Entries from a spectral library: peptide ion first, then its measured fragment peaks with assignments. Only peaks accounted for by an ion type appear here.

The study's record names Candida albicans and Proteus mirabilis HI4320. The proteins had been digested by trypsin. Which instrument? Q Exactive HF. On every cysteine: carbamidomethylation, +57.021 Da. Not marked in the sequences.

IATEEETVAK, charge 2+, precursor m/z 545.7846
129.103 81 y1-H2O
130.087 41 y1-NH3
147.113 59 y1
155.082 10 internal AT-H2O
157.134 100 a2
173.092 13 internal AT
185.129 75 b2
200.139 13 y2-H2O
201.124 13 y2-NH3
203.103 38 internal TE-CO
213.087 30 internal TE-H2O
218.150 74 y2
231.098 40 internal TE
241.082 27 internal EE-H2O
259.093 28 internal EE
268.165 10 b3-H2O
317.219 35 y3
342.130 33 internal TEE-H2O
360.141 39 internal TEE
370.125 10 internal EEE-H2O
388.135 10 internal EEE
418.268 42 y4
489.181 18 internal TEEE
658.347 11 y6-H2O
676.352 63 y6
787.383 12 y7-H2O
805.396 32 y7
906.443 59 y8
959.469 11 y9-H2O
977.479 38 y9
Conf.: 99%

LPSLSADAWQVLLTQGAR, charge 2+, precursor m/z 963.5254
159.091 42 imm. W
175.119 87 y1
183.149 36 a2
211.144 34 b2
280.165 100 b3-H2O
286.148 20 y3-NH3
298.177 76 b3
303.179 18 y3
431.234 18 y4
532.284 28 y5
571.273 20 internal PSLSAD
645.363 41 y6
684.343 19 b7
758.454 52 y7
857.512 36 y8
985.577 38 y9
1171.649 49 y10
1242.681 45 y11
1357.702 29 y12
1428.735 28 y13
1515.780 54 y14
1715.871 29 y16
Conf.: 99%